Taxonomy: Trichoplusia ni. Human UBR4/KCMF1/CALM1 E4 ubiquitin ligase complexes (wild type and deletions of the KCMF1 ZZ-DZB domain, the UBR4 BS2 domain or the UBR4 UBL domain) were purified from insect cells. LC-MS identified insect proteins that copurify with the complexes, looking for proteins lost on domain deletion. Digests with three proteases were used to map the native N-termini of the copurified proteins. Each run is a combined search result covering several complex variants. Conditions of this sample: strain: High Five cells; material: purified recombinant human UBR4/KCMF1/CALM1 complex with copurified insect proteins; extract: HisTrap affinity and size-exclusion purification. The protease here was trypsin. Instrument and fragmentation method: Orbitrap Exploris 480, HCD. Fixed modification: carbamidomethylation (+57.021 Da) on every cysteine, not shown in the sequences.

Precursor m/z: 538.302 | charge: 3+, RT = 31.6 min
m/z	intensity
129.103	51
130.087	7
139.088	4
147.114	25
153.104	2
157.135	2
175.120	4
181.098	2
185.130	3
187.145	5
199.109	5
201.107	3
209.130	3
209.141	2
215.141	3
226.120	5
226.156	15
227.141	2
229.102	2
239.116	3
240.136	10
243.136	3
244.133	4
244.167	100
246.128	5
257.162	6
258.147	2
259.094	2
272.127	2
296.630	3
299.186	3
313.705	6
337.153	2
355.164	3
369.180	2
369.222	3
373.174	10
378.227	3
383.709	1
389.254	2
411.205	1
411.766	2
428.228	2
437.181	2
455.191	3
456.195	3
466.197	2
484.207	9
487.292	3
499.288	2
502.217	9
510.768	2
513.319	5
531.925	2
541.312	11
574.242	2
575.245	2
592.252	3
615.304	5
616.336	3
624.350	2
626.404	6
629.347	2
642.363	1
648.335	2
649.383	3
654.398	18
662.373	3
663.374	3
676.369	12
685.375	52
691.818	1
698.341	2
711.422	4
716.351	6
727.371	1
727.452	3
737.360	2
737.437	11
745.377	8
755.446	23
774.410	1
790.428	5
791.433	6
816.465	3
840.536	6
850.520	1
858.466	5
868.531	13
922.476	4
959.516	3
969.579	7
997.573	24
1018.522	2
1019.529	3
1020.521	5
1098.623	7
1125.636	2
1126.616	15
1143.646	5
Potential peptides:
1. AARELLTLEEKDPK	very strong, 99%
PTMs: none; Formula: C70H121N19O24; Protein's organism: Trichoplusia ni; Precursor neutral mass: 1611.884 Da
Interpreted peaks: 129.103 = y1-H2O, 130.087 = y1-NH3, 147.114 = y1, 187.145 = internal LT-CO, 215.141 = internal LT, 226.156 = y2-H2O, 227.141 = y2-NH3, 240.136 = internal EK-H2O, 243.136 = internal EL, 244.167 = y2, 258.147 = internal EK, 259.094 = internal EE, 299.186 = b3, 355.164 = internal EKD-H2O, 369.222 = b7-H2O^2+, 373.174 = internal EKD, 378.227 = b7^2+, 411.205 = b4-NH3, 428.228 = b4, 487.292 = y4, 499.288 = b9^2+, 502.217 = internal EEKD, 513.319 = a5, 541.312 = b5, 616.336 = y5, 626.404 = a6, 654.398 = b6, 676.369 = b12-H2O^2+, 685.375 = b12^2+, 727.371 = y6-H2O, 727.452 = a7, 737.437 = b7-H2O, 745.377 = y6, 755.446 = b7, 840.536 = a8, 850.520 = b8-H2O, 858.466 = y7, 868.531 = b8, 959.516 = y8, 969.579 = a9, 997.573 = b9, 1098.623 = a10, 1126.616 = b10